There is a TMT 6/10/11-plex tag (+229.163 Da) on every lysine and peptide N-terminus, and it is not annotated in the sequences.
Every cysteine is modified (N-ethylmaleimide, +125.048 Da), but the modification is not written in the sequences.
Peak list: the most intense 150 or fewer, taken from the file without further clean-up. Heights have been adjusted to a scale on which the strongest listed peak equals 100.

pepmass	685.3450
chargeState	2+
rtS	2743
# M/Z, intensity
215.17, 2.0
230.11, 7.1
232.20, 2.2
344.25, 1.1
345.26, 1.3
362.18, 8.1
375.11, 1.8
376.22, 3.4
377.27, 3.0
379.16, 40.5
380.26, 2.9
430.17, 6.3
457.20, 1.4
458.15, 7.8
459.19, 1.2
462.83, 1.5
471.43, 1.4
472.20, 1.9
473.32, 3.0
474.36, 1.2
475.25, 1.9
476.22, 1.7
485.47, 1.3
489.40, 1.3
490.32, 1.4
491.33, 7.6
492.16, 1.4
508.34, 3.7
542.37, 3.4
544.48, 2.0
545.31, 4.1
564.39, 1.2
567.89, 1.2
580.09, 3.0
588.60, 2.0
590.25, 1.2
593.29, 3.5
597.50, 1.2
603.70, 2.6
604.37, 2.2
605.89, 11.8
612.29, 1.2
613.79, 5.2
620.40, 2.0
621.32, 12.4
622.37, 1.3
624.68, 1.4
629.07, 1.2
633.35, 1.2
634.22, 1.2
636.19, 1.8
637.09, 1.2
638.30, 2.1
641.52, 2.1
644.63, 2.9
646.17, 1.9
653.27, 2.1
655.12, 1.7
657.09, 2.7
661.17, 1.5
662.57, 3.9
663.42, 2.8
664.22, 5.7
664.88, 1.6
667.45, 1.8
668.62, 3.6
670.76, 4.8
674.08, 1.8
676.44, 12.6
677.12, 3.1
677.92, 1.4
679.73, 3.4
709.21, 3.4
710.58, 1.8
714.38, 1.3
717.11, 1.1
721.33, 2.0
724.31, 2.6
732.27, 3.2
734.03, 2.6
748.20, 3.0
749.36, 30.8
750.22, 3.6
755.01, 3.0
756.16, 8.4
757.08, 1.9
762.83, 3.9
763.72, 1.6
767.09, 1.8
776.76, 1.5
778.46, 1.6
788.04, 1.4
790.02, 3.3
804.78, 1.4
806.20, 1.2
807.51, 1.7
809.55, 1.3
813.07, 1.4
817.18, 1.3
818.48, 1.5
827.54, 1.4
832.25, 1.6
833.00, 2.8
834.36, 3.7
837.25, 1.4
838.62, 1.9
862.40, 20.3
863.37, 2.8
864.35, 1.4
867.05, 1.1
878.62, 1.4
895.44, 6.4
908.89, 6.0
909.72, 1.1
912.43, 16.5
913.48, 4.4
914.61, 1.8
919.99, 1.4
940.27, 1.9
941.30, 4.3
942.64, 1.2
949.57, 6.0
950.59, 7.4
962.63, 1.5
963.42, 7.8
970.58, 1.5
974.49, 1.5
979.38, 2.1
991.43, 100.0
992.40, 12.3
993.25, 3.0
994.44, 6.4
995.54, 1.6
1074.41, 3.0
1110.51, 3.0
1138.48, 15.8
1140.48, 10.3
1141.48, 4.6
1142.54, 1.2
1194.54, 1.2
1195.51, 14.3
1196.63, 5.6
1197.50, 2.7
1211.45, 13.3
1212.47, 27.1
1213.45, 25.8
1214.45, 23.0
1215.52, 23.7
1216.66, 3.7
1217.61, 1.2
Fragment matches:
  232.20 y2 +GR
  379.16 y3 +F
  912.43 y7
  458.15 b1 +C
  862.40 b4 +YQL
  991.43 b5 +E
  1138.48 b6 +F
  1195.51 b7 +G
  215.17 y2-NH3
  362.18 y3-NH3
  895.44 y7-NH3
  732.27 b3-NH3
  430.17 a1
  593.29 a2
  721.33 a3
  834.36 a4
  963.42 a5
  1110.51 a6
  621.32 y5 or b2
  749.36 y6 or b3
  676.44 precursor-H2O^2
  380.26 y3 M+1
  459.19 b1 M+1
  863.37 b4 M+1
  913.48 y7 M+1
  992.40 b5 M+1
  1196.63 b7 M+1
Rank 1: CYQLEFGR, probability 99%
Precursor mass error: +4.0 ppm
Share of listed intensity explained: 46%
Backbone bonds with an ion: 5 of 7
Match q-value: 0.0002
From protein: Annexin A7 (Anxa7, Q07076)
Position in protein: 273-280
Taxon: Mus musculus
Stretches of unproven order: Y2-L4

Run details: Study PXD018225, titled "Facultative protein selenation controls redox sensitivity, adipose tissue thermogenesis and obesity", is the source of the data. Taxon: Mus musculus. The study developed a mass spectrometric method to detect selenium incorporated into proteins in place of sulfur, focusing on thermogenic adipose tissue in mice. It examined facultative selenocysteine incorporation at cysteine sites such as UCP1 C253 and the effect of dietary selenium supplementation. Proteins were subjected to digestion with trypsin. Acquisition details: instrument LTQ Orbitrap Velos, fragmentation CID. Expect fragment mass errors of up to 0.5 m/z.